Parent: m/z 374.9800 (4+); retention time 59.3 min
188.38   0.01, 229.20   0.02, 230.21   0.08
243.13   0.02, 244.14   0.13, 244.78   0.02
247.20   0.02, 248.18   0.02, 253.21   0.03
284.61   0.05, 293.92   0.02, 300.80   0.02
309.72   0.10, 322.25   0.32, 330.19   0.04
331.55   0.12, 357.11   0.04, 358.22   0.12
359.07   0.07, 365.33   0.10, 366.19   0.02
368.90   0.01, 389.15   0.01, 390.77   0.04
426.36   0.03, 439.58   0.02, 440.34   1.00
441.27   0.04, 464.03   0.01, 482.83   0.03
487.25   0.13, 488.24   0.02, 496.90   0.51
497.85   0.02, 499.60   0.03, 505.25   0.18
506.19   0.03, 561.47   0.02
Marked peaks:
ion	m/z
y2++	253.21
b6+++	331.55
y1-H2O	358.22
b4++	390.77
b5++	440.34
y2-H2O	487.25
y2-H2O isotope	488.24
b6++	496.90
y2	505.25
y2 isotope	506.19
Peptide: [+229.1629]-IHHYVIEK[+229.1629] - very likely, 85%
Error: -0.5 ppm | Explained intensity: 62% | Cleavages seen: 3 of 7 | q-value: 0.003 | Protein: Titin (Ttn, A2ASS6) | Location: 30269-30276 | Protein's organism: Mus musculus

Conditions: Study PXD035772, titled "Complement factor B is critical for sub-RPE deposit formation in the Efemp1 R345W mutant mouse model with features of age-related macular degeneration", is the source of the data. The sample is from Mus musculus. The digesting enzyme was trypsin. Instrument and fragmentation method: Orbitrap Fusion Lumos, CID. Fragment m/z values are accurate only to about 0.5.